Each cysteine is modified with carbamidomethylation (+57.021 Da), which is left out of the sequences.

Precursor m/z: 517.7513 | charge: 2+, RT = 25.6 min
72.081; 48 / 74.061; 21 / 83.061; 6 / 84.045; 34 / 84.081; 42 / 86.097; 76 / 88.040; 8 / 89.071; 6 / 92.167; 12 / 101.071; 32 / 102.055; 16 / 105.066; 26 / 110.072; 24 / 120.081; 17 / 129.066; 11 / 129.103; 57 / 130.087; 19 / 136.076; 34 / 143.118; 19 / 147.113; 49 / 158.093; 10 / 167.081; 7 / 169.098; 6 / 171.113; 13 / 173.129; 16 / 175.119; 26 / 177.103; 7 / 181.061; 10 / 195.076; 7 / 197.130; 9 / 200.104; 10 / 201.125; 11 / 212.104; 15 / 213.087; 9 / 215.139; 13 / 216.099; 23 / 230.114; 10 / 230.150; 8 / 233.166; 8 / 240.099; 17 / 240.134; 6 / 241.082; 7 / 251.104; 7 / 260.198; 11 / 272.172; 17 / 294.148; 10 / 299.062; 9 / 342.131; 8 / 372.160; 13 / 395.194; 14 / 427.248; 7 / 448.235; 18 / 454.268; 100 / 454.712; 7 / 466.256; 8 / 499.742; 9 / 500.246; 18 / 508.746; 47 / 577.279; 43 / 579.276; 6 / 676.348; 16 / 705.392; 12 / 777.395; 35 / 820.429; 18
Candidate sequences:
1. QETVECLR: 0.99
Modified residues: only the fixed ones
Calculated monoisotopic mass: 1033.4862 Da
Mass error: +1.7 ppm
Intensity explained: 38%
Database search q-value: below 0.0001
Source protein: Calcium/calmodulin-dependent protein kinase type II subunit gamma (Camk2g, Q923T9)
Observed mass: 1033.488 Da
Stretches of unproven order: Q1-E2, C6-L7
Identified fragments: [(175.12, "y1+"), (448.24, "y3+"), (577.28, "y4+"), (676.35, "y5+"), (777.40, "y6+"), (158.09, "y1-NH3+"), (240.10, "b2-H2O+"), (241.08, "b2-NH3+"), (342.13, "b3-NH3+"), (101.07, "a1+"), (230.11, "a2+"), (508.75, "precursor-H2O++"), (72.08, "imm. V"), (74.06, "imm. T"), (84.05, "imm. E-H2O"), (86.10, "imm. L/I"), (102.06, "imm. E")]

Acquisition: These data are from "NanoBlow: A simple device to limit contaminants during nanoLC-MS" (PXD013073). Sample from Mus musculus. The study tests a simple gas-curtain device (NanoBlow) that keeps contaminant ions out of the mass spectrometer inlet during nanoLC-MS. A mouse brain tryptic digest was injected repeatedly at two peptide loads to follow contaminant build-up and peptide identifications over many injections. Sample conditions: material: brain tryptic digest; dose: 100 ng peptide injected. Proteins were digested with trypsin. Acquisition: HCD on Q Exactive.